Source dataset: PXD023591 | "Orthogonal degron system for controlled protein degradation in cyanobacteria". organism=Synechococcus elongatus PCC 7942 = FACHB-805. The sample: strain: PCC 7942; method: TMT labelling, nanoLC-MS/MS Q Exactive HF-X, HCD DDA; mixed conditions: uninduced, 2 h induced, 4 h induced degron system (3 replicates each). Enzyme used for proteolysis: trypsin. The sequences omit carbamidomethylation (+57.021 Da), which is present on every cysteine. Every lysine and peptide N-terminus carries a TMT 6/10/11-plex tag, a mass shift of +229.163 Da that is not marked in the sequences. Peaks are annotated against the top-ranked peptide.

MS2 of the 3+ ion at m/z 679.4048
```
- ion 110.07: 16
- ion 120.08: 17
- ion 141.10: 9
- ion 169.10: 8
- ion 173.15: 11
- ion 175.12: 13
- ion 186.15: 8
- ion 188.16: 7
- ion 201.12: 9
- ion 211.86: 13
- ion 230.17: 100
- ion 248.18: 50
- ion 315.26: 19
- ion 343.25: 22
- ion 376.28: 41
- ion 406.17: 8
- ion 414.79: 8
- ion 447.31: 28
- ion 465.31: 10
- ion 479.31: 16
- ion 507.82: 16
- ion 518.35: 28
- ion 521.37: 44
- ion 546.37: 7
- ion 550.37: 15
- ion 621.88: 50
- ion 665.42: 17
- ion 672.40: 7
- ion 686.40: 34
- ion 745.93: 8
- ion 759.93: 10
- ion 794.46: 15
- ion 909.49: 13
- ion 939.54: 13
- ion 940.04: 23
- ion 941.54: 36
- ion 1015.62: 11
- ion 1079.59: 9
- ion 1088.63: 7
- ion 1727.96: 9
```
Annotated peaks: 230.17: intact tag, 621.88: b7++, 376.28: y1, 686.40: b8++, 518.35: y3, 447.31: y2, 343.25: b1, 315.26: a1, 665.42: y4, 120.08: F immonium, 507.82: b5++, 479.31: b4++, 794.46: y5, 909.49: y6, 759.93: b9++, 1079.59: y8, 414.79: b3++
Plausible peptides:
* IKQEGLDEFAAK (99%)
Formula: C84[13C]12H157N18[15N]3O26 | Explained intensity: 56% | Bond coverage: 10 of 11 | Protein: Fructose-1,6-bisphosphate aldolase (cbbA, Q8VW88) | Position in protein: 332-343 | Taxon: Synechococcus elongatus